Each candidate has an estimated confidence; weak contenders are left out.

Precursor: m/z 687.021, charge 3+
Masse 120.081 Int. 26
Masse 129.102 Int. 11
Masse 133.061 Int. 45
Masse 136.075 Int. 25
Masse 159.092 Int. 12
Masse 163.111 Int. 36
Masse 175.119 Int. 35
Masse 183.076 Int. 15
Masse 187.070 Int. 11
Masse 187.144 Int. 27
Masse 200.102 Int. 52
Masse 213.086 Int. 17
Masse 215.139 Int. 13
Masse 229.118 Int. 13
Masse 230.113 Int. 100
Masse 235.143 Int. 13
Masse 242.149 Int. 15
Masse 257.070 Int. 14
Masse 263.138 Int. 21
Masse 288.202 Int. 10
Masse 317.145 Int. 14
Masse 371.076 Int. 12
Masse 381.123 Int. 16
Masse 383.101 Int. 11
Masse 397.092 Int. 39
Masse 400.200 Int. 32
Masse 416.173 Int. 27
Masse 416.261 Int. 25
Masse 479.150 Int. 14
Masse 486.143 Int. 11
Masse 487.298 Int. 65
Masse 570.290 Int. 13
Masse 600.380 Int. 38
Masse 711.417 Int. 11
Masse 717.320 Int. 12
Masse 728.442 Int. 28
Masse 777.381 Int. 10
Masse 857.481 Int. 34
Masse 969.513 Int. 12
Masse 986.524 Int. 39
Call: AQIQEM(ox)IGSVEEQLAQLR
Est. probability: 99%
Other possibilities: none
Monoisotopic mass: 2058.0416 Da; Matched intensity: 39%; Backbone bonds with an ion: 11 of 17; Source protein: Keratin, type I cytoskeletal 14 (KRT14, P02533); Residues: 371-388; Order not shown by the fragments: A1-Q2, I3-E5, I7-V10
Ion assignments: 175.119 y1 | 183.076 b2-NH3 | 200.102 b2 | 288.202 y2 | 416.261 y3 | 487.298 y4 | 570.290 b5 | 600.380 y5 | 711.417 y6-NH3 | 717.320 b6 | 728.442 y6 | 857.481 y7 | 986.524 y8

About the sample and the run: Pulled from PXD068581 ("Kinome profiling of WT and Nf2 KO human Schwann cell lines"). The sample was sourced from Homo sapiens. The sample: strain: hTERT ipn02.3 2lambda Schwann cell line; material: cultured Schwann cells; genotype: NF2 knockout; clone: NF2 knockout clone 3; medium: DMEM with 10% fetal bovine serum; extract: multiplexed kinase inhibitor bead (MIB) enrichment. Proteins were cut into peptides with trypsin. Spectra from Q Exactive HF, fragmentation method HCD.